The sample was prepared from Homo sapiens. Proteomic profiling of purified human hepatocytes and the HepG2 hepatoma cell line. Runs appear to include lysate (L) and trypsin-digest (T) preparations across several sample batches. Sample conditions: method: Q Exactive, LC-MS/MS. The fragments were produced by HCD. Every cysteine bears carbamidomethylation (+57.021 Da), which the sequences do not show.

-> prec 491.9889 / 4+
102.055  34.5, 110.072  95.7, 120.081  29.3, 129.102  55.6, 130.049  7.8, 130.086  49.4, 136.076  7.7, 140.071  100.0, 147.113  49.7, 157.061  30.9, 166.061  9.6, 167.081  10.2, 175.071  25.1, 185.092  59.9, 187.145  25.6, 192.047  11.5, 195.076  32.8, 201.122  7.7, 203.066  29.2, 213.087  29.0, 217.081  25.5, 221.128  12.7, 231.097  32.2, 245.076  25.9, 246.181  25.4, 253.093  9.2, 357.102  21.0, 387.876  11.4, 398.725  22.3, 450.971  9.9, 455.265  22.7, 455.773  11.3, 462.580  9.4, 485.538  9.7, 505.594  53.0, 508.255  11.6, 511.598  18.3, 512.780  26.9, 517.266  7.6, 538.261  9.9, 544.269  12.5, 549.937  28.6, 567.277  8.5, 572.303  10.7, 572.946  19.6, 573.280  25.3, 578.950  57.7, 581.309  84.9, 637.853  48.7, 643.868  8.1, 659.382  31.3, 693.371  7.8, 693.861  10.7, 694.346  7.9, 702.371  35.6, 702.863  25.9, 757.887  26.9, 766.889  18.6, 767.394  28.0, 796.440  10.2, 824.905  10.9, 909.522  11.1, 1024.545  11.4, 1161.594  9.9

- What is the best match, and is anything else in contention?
  #1 ETSDEEIHDLHQRIDK (99%)

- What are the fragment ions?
  147.113  y1
659.382  y5
796.440  y6
398.725  y6++
909.522  y7
455.265  y7++
1024.545  y8
512.780  y8++
1161.594  y9
581.309  y9++
387.876  y9+++
637.853  y10++
702.371  y11++
766.889  y12++
511.598  y12+++
549.937  y13+++
578.950  y14+++
231.097  b2
129.102  y1-H2O
130.086  y1-NH3
572.303  y9-H2O++
693.371  y11-H2O++
693.861  y11-NH3++
757.887  y12-H2O++
213.087  b2-H2O
102.055  a1
175.071  internal SD-CO
203.066  internal SD
217.081  internal DE-CO
245.076  internal DE
253.093  internal HD
110.072  imm. H
767.394  y12++ 13C